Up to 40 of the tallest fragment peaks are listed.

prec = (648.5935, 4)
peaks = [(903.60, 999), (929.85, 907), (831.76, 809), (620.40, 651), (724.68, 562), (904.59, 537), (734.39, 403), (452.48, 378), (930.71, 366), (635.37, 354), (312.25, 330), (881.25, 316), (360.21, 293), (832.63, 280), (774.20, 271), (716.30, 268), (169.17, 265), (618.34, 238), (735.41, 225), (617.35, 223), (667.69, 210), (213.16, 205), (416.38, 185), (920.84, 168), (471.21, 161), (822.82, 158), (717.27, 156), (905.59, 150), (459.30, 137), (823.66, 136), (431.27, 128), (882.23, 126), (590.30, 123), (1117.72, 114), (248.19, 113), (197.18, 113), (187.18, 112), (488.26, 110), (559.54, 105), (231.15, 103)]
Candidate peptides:
1. QFPDFVPVDVNTDTIPFKDKIR | 0.99
Elemental formula: C120H183N29O35
Bonds covered: 12 of 21
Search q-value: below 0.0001
Order not fixed by the main ion series: Q1-P3, T12-D13, T14-I15, P16-D19, K20-R22
Peak annotations: 903.60 (y7); 929.85 (y16++); 831.76 (y14++); 620.40 (y16+++); 724.68 (y12++); 904.59 (y7 iso1); 734.39 (b6); 452.48 (y7++); 635.37 (b5); 881.25 (y15++); 774.20 (y13++); 618.34 (b5-NH3); 735.41 (b6 iso1); 617.35 (b5-H2O); 667.69 (y11++); 416.38 (y3); 471.21 (b4-NH3); 1117.72 (y9); 248.19 (a2); 187.18 (b3++); 488.26 (b4); 559.54 (y9++)

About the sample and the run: Origin (species): Homo sapiens. Sample details: strain: HEK293T; material: cells; extract: GFP-Trap immunoprecipitate, on-bead tryptic digest. The digestion used trypsin. Which instrument and fragmentation? Orbitrap Fusion and HCD. Low-resolution MS/MS; allow 0.5 m/z on fragment masses.